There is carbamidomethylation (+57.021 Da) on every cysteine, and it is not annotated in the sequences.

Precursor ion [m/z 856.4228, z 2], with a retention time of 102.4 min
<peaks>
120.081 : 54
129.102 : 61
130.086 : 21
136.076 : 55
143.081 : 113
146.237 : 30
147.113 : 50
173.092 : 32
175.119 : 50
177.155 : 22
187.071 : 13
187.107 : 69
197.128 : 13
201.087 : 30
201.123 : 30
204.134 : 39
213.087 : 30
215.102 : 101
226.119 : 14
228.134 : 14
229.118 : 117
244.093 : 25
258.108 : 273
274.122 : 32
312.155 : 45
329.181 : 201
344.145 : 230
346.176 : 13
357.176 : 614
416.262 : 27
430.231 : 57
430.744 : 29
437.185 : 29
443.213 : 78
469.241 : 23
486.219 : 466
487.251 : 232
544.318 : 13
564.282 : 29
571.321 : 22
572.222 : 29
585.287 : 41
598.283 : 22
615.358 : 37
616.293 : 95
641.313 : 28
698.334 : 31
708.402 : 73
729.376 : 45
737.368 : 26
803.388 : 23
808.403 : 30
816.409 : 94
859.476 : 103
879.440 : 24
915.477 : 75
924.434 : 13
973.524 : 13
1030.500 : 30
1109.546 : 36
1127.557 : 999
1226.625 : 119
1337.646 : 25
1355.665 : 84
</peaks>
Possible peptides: {"(carb)-VDVEVPDVSLEGPEGK": "90%"}
Theoretical neutral mass: 1710.8312 Da | Mass error: -0.1 ppm | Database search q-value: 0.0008 | Protein: Neuroblast differentiation-associated protein AHNAK (AHNAK, Q09666) | Species: Homo sapiens
Ions assigned:
147.11	y1+
204.13	y2+
430.23	y4+
487.25	y5+
616.29	y6+
729.38	y7+
816.41	y8+
915.48	y9+
1030.50	y10+
1127.56	y11+
564.28	y11++
1226.63	y12+
1355.67	y13+
143.08	b1+
258.11	b2+
357.18	b3+
486.22	b4+
585.29	b5+
129.10	y1-H2O+
130.09	y1-NH3+
187.11	y2-NH3+
469.24	y5-H2O+
598.28	y6-H2O+
1109.55	y11-H2O+
1337.65	y13-H2O+
329.18	a3+
187.07	internal-EG
197.13	internal-VP
201.12	internal-SL
213.09	internal-PD
215.10	internal-DV
229.12	internal-VE
312.16	internal-VPD
344.15	internal-DVE
443.21	internal-DVEV
641.31	internal-PDVSLE

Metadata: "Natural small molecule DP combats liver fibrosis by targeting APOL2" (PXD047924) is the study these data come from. The sample was sourced from Homo sapiens. The sample: strain: LX-2; material: hepatic stellate cells (live-cell labeling); comparison: 20 µM DP-PT probe versus 20 µM DP-PT probe plus 100 µM DP. The sample was digested using trypsin. For these measurements the instrument was Q Exactive and fragmentation was done by HCD.